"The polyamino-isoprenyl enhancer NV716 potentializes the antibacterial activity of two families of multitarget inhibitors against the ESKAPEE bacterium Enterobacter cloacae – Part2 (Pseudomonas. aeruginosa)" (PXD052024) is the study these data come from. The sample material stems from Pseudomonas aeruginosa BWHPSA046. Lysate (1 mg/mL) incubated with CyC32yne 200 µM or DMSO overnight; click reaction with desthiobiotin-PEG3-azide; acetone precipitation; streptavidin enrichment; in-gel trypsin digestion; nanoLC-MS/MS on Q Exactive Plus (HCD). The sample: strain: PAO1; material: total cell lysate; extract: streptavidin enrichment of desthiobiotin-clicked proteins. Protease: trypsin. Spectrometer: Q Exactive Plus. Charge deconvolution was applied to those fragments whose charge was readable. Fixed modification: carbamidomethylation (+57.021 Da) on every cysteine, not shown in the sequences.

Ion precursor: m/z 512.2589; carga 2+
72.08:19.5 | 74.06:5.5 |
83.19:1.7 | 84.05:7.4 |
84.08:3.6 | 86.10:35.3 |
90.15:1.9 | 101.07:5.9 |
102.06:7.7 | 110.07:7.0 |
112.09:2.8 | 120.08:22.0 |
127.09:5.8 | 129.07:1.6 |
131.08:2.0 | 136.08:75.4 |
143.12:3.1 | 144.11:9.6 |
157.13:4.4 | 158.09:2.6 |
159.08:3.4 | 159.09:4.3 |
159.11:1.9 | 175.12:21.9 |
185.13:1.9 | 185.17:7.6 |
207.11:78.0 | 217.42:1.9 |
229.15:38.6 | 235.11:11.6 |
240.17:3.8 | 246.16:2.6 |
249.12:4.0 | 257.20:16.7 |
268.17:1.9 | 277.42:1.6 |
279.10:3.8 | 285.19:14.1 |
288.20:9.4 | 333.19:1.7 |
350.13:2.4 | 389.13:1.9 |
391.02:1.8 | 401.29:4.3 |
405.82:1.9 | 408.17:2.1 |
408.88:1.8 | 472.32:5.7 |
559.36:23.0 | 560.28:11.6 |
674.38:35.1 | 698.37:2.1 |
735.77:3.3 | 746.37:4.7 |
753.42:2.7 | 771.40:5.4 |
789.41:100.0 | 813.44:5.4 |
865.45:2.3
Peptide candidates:
#1 AYDDSALLR	near certain, 99%
PTMs: none; Theoretical neutral mass: 1022.5033 Da; Bond coverage: 7 of 8; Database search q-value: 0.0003; Stretches of unproven order: A1-Y2
Peak assignments: 86.10 = immonium L/I | 112.09 = immonium R-NH3 | 131.08 = int. SA-CO | 136.08 = immonium Y | 157.13 = int. AL-CO | 158.09 = y(1)-NH3 | 159.08 = int. SA | 175.12 = y(1) | 185.13 = int. AL | 207.11 = a(2) | 235.11 = b(2) | 279.10 = int. YD | 288.20 = y(2) | 350.13 = b(3) | 389.13 = int. DDSA | 401.29 = y(3) | 472.32 = y(4) | 559.36 = y(5) | 674.38 = y(6) | 771.40 = y(7)-H2O | 789.41 = y(7)